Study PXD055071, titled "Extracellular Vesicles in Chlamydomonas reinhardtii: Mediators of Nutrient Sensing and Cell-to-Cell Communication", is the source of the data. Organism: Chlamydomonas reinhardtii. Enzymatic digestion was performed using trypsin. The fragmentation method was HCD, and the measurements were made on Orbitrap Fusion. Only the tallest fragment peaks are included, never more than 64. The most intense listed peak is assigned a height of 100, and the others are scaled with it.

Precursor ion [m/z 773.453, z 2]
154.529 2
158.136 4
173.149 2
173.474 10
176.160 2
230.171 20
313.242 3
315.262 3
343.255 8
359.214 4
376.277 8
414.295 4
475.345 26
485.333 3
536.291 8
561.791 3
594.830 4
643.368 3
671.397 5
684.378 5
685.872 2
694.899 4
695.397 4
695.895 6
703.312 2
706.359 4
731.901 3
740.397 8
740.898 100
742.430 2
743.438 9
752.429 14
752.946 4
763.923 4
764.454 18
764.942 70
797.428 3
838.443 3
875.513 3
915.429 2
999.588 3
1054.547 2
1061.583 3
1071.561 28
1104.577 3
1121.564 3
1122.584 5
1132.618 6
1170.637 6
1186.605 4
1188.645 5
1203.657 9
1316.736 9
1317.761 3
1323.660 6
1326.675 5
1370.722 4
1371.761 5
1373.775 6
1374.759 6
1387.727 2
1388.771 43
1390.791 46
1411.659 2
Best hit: [TMT6plex]-IAAGEREDVK[TMT6plex] (confidence 0.99)
Chemical formula: C61[13C]8H118N16[15N]2O21
Calculated mass: 1544.8928 Da
Share of listed intensity explained: 38%
Bonds covered: 6 of 9
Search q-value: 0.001
Protein match: ABC transporter domain-containing protein (CHLRE_14g618400v5, A0A2K3CXR7)
Residues: 685-694
Species: Chlamydomonas reinhardtii
Measured neutral mass: 1544.891 Da
Order not shown by the fragments: G4-E5, R6-D8
Peak assignments: cleaved tag at 230.171 | a1 at 315.262 | b1 at 343.255 | y1 at 376.277 | b2 at 414.295 | y2 at 475.345 | b3 at 485.333 | b8²⁺ at 536.291 | b5 at 671.397 | prec-H2O²⁺ at 764.454 | prec-NH3²⁺ at 764.942 | y5 at 875.513 | b8-NH3 at 1054.547 | y7 at 1061.583 | b8 at 1071.561 | y8 at 1132.618 | b9 at 1170.637 | y9 at 1203.657